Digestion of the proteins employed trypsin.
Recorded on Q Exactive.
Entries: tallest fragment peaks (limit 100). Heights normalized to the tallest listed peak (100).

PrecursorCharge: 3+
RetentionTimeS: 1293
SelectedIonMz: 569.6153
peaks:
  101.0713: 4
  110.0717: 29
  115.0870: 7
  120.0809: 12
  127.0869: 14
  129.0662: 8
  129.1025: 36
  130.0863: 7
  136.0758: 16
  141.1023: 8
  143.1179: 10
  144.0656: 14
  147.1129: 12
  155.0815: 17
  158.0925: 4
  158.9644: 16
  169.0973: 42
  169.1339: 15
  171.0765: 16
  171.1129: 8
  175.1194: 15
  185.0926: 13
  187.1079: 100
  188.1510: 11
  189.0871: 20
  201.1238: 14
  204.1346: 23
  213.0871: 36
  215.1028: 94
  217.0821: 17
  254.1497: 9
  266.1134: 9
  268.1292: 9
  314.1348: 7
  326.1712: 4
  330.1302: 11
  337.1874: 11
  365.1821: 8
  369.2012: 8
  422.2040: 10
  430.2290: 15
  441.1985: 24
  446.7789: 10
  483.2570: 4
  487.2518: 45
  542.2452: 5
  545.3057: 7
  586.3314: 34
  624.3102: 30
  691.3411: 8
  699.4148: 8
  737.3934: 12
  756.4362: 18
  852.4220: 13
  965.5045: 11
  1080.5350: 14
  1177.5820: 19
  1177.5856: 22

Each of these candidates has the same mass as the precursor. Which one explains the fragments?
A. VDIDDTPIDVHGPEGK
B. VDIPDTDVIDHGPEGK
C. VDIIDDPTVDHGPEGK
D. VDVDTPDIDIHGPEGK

D.

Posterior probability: 0.99
Ion assignments: Imm-H 110.0717; int(GP-CO) 127.0869; y1-H2O 129.1025; y1-NH3 130.0863; y1 147.1129; int(GP) 155.0815; int(PD-CO) 185.0926; a2 187.1079; int(DT-CO) 189.0871; y2 204.1346; int(PD) 213.0871; b2 215.1028; int(DT) 217.0821; int(DTP) 314.1348; int(PDI) 326.1712; int(DVD) 330.1302; y7++ 369.2012; y4 430.2290; int(PDID) 441.1985; y9++ 483.2570; y5 487.2518; y6 624.3102; int(PDIDIH) 691.3411; y7 737.3934; y8 852.4220; y9 965.5045; y10 1080.5350; y11 1177.5856